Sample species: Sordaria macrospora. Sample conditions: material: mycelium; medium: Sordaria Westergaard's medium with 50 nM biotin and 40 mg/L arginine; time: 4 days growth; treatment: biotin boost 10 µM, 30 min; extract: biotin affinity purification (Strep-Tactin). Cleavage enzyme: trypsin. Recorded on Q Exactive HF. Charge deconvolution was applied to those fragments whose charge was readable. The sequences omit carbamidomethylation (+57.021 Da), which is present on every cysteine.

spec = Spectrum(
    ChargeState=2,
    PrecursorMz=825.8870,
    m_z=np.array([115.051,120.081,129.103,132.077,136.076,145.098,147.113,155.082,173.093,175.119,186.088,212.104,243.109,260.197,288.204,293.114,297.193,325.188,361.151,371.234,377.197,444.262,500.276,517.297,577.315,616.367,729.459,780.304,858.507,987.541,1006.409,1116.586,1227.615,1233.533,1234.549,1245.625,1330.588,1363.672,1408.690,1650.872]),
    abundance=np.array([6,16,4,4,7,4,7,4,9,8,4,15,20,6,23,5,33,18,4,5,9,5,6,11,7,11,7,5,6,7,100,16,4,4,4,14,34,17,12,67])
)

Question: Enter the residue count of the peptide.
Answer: 14 residues.

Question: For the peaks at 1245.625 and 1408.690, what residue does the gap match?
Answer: A gap of 163.065 fits tyrosine (Y), residue mass 163.063.

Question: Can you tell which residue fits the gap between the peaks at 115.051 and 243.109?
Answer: The gap amounts to 128.058; the matching residue is glutamine (Q) at residue mass 128.059.

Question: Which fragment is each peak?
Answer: y1 147.113, y2 260.197, y4 517.297, y5 616.367, y6 729.459, y7 858.507, y8 987.541, y9 1116.586, y10 1245.625, y11 1408.690, b2 115.051, b3 243.109, y1-H2O 129.103, y3-H2O 371.234, y4-NH3 500.276, y10-H2O 1227.615, Imm-Y 136.076

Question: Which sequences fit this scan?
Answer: GGQYEEEELVQEIK, probability 0.90

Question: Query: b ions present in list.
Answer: b2 and b3.

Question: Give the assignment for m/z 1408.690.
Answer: For m/z 1408.690, the assignment is y11: the last 11 residues (YEEEELVQEIK), charge 1+.

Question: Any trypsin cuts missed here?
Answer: Missed cleavages: none.